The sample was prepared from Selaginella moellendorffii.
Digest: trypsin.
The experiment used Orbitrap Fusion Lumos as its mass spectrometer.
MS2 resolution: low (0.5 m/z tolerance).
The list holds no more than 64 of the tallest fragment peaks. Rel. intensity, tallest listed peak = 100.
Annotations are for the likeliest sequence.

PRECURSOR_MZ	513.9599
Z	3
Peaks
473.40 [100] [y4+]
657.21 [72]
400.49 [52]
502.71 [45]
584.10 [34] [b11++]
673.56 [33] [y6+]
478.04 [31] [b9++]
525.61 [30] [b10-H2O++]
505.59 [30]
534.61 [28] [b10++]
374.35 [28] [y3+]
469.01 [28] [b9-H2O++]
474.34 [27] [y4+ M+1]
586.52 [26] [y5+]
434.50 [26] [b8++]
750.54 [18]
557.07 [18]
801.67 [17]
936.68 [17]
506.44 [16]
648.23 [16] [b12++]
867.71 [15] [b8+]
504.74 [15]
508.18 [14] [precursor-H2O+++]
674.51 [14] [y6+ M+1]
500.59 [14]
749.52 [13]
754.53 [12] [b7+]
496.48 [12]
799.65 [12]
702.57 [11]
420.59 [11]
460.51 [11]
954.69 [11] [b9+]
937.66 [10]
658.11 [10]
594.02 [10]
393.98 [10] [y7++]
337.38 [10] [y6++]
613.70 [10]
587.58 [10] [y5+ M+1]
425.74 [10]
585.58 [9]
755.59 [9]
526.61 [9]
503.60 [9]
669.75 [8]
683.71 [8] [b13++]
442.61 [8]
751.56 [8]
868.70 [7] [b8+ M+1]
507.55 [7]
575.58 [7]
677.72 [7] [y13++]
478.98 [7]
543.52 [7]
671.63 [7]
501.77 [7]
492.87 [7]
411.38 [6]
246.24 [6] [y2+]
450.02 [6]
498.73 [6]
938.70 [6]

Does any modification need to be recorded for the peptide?
The answer is no.

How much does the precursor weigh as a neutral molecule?
1538.858 Da, the result of (m/z minus 1.00728) times 3.

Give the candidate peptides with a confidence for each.
1. WGDKPVALSIVQAR (0.99)

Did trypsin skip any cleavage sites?
No site was missed.

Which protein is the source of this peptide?
photosystem I (psaB, F4YZC7), residues 693 to 706; the same sequence is also encoded elsewhere (other genes: 1).

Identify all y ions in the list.
y2, y3, y4, y5, y6, y7 and y13.

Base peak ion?
The peak at m/z 473.40 is y4+: the last 4 residues (VQAR), charge 1+.